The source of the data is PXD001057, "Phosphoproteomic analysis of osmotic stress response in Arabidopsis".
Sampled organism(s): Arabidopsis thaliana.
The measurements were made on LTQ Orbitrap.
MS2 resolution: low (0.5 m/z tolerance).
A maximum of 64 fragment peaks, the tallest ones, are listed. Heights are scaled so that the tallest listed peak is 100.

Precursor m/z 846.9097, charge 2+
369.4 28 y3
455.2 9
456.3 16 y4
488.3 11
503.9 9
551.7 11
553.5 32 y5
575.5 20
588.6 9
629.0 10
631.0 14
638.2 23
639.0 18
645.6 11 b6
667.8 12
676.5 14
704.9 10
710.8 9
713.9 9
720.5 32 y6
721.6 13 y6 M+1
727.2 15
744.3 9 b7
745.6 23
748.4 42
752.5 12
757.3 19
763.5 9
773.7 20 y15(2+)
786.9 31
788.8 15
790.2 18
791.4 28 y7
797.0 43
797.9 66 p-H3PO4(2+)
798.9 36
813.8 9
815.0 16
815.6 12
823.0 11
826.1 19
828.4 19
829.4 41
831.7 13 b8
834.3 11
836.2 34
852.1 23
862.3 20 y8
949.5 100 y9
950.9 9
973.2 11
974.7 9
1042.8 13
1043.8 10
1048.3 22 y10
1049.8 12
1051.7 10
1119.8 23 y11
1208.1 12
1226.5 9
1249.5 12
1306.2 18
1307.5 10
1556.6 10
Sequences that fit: {"FLQNAAVSAAS[+79.9663]PSPPR": "90%", "FLQNAAVSAASPS[+79.9663]PPR": "5%"}
Modifications: phosphorylation on S11
Precursor mass error: +1.0 ppm
Share of listed intensity explained: 35%
Bond coverage: 10 of 15
From protein: Triphosphate tunnel metalloenzyme 3 (TTM3, Q9SIY3)
Protein positions: 55-70
Organism: Arabidopsis thaliana
Precursor neutral mass: 1691.805 Da
Residues the ladder does not order: L2-A5, P14-R16